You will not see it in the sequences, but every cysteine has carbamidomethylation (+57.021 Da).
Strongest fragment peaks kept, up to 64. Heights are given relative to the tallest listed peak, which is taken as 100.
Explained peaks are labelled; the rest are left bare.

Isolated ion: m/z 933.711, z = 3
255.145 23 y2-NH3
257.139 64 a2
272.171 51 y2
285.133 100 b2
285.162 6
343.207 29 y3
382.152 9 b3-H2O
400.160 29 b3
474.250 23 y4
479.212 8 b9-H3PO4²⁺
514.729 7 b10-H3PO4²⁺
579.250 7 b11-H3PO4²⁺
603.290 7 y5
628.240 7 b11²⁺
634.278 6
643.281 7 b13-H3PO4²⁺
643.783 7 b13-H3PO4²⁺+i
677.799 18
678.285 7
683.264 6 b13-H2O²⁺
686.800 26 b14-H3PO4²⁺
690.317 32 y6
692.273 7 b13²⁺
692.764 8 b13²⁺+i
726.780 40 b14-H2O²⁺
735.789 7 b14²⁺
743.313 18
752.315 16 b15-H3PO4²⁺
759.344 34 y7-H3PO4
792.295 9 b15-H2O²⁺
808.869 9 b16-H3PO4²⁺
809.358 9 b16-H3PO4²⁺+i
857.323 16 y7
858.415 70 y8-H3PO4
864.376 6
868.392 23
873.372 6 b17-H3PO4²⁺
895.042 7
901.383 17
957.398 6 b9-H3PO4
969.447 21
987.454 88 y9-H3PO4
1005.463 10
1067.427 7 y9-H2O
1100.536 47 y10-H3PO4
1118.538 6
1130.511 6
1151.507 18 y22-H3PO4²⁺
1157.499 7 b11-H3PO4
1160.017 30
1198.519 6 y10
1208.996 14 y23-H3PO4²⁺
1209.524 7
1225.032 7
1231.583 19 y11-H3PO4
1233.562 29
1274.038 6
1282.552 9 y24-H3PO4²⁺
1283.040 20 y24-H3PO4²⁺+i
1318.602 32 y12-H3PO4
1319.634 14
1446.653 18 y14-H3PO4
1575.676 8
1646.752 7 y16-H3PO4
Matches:
1. HFDSTGRSS[Phospho]AEGASMIEVS[Phospho]SEMAPR, 35%
2. HFDS[Phospho]TGRSSAEGASMIEVS[Phospho]SEMAPR, 25%
3. HFDSTGRS[Phospho]SAEGASMIEVS[Phospho]SEMAPR, 25%
4. HFDST[Phospho]GRSSAEGASMIEVS[Phospho]SEMAPR, 10%

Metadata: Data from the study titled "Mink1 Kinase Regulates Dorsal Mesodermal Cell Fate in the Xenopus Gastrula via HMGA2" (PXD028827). Origin (species): Xenopus tropicalis. Sample conditions: material: whole embryo lysate, soluble fraction; genotype: mink1 crispant; treatment: Cas9 with mink1 sgRNA injection; time: stage 11.5. The measurements were made on LTQ Orbitrap Elite.